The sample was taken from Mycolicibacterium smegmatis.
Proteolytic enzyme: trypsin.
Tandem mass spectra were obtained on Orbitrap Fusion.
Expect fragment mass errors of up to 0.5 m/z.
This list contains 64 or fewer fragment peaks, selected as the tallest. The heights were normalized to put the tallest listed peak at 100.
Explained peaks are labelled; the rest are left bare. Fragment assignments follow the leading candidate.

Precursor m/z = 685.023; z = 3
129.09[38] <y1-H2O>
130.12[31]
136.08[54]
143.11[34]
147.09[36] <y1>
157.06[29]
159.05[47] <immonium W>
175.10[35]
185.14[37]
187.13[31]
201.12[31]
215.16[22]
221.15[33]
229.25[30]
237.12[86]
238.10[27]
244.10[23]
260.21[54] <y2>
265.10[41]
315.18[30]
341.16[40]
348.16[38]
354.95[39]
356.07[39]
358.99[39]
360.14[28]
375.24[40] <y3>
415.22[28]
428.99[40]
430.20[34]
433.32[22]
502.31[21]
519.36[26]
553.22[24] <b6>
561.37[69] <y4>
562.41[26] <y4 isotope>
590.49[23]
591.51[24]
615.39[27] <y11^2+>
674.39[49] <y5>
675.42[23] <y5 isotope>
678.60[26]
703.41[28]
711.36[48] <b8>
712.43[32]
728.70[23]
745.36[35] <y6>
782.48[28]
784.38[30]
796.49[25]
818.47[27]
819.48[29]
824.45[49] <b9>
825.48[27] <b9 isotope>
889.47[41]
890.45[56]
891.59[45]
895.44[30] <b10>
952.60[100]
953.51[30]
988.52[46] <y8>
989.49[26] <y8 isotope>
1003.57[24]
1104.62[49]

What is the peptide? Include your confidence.
GGGIHMSALAGIDQALWDLK
Confidence: 99%
Competing matches: n/a

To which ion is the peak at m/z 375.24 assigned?
m/z 375.24 corresponds to y3, i.e. the last 3 residues (DLK), charge 1+.

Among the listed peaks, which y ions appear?
y1, y2, y3, y4, y5, y6, y8 and y11.

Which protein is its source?
Mandelate racemase/muconate lactonizing protein (Galactonate dehydratase) (MSMEI_6017, I7GG66), residues 75 to 94.

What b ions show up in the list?
b6, b8, b9 and b10.